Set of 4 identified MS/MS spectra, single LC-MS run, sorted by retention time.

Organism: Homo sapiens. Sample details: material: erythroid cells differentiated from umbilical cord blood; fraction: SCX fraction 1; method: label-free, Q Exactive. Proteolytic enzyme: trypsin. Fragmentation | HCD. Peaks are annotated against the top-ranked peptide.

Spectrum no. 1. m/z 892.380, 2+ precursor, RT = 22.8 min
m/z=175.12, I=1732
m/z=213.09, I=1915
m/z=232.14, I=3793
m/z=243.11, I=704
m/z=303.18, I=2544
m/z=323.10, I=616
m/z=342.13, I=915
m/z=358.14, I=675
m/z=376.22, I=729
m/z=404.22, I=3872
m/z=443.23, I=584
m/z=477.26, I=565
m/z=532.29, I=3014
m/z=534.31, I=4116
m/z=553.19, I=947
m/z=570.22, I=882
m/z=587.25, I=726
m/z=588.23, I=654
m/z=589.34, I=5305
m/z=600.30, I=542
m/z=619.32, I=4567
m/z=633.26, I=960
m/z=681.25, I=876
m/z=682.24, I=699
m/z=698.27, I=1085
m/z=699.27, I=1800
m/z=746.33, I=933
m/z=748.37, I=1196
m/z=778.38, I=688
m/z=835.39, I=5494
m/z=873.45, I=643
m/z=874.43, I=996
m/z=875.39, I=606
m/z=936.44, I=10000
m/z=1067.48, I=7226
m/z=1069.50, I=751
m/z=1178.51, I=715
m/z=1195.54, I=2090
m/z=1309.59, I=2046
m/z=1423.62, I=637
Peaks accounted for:
y1 +R 175.12
y2 +G 232.14
y3 +A 303.18
y4 +T 404.22
y6 +GA 532.29
y7 +S 619.32
y8 +E 748.37
y9 +S 835.39
y10 +T 936.44
y11 +M 1067.48
y12 +Q 1195.54
y13 +N 1309.59
y14 +N 1423.62
b5 588.23
y12-NH3 1178.51
b2-H2O 213.09
b3-H2O 342.13
b5-H2O 570.22
b6-H2O 698.27
b6-NH3 699.27
NQ internal 243.11
Leading candidate: ETENNQMTSESGATAGR with an M+1 precursor [very likely]

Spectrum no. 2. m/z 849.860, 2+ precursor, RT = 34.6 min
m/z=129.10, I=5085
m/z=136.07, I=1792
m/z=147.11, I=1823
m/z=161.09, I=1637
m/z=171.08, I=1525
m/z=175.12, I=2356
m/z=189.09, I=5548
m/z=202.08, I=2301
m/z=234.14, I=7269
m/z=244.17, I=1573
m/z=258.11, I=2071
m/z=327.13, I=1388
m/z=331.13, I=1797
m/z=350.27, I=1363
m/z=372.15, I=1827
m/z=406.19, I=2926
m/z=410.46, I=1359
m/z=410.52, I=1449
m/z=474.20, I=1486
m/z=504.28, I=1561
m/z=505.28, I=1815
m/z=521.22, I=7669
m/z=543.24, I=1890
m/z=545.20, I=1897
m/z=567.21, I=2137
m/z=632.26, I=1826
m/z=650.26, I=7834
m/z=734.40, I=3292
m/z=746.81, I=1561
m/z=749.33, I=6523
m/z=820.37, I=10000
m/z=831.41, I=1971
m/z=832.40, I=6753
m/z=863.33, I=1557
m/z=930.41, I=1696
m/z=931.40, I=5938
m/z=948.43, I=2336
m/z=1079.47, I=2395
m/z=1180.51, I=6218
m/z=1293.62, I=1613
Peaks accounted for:
y1 +K 147.11
y2 +S 234.14
y4 +GD 406.19
y5 +D 521.22
y6 +E 650.26
y7 +V 749.33
y8 +A 820.37
y9 +Q 948.43
y10 +M 1079.47
y11 +T 1180.51
b2 +ST 189.09
y1-H2O 129.10
y6-H2O 632.26
y9-H2O 930.41
y9-NH3 931.40
y14-H2O++ 746.81
b2-H2O 171.08
b3-H2O 258.11
b4-H2O 372.15
a2 161.09
SN internal 202.08
SNE internal 331.13
Leading candidate: STSNETMQAVEDGDSK [near certain]

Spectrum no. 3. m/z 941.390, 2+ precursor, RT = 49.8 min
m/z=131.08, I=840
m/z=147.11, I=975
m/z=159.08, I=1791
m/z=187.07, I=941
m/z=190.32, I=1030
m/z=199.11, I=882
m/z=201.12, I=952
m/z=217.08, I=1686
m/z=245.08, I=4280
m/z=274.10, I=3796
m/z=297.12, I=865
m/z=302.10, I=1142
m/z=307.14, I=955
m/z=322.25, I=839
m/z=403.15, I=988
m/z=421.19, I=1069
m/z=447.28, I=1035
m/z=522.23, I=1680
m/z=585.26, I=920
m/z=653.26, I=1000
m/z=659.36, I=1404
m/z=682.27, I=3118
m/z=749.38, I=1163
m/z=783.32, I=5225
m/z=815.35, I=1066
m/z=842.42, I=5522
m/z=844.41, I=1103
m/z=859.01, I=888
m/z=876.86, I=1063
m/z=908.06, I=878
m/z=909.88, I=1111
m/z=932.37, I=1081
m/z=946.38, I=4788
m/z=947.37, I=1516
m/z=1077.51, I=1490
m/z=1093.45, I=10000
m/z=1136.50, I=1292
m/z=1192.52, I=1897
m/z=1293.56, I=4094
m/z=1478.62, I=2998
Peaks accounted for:
y1 +K 147.11
y2 +C(cam) 307.14
y3 +N 421.19
y4 +T 522.23
y5 +C(cam) 682.27
y6 +T 783.32
y7 +Y 946.38
y8 +F 1093.45
y9 +V 1192.52
y10 +T 1293.56
b2 +SA 159.08
b3 +D 274.10
b4 +E 403.15
a2 131.08
precursor-NH3++ 932.37
AD internal 187.07
TV internal 201.12
DE-CO internal 217.08
DE internal 245.08
DEG internal 302.10
Leading candidate: SADEGQTVFYTC(cam)TNC(cam)K with an M+1 precursor [very likely]

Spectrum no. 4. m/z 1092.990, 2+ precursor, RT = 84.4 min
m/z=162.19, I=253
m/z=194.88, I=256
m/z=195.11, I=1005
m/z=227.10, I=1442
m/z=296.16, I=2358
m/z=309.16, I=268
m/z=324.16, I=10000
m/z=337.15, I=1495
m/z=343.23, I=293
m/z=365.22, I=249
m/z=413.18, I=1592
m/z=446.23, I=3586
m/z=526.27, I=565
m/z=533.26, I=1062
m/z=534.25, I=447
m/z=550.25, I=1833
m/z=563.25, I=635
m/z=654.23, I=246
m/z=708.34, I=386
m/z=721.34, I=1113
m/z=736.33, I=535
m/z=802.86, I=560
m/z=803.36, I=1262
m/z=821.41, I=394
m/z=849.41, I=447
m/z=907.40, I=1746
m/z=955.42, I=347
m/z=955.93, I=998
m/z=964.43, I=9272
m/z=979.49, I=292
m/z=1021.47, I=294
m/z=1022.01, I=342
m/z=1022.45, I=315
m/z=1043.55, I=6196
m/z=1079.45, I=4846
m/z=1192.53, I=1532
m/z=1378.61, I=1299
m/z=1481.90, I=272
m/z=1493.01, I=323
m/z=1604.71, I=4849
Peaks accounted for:
y4 446.23
y5 +S 533.26
y7 +ST 721.34
y9 +GE 907.40
y11 +GD 1079.45
y12 +I 1192.53
y13 +W 1378.61
y15 +PE 1604.71
y15++ 802.86
y18++ +PPE 964.43
y18-H2O++ 955.42
b3-NH3 337.15
b5-NH3 563.25
PP internal 195.11
PE internal 227.10
PPE internal 324.16
PEW internal 413.18
PEWI internal 526.27
PPEPE internal 550.25
PPEPEW internal 736.33
y15++ 13C 803.36
Leading candidate: QQPPEPEWIGDGESTSPSDK with an M+1 precursor [very likely]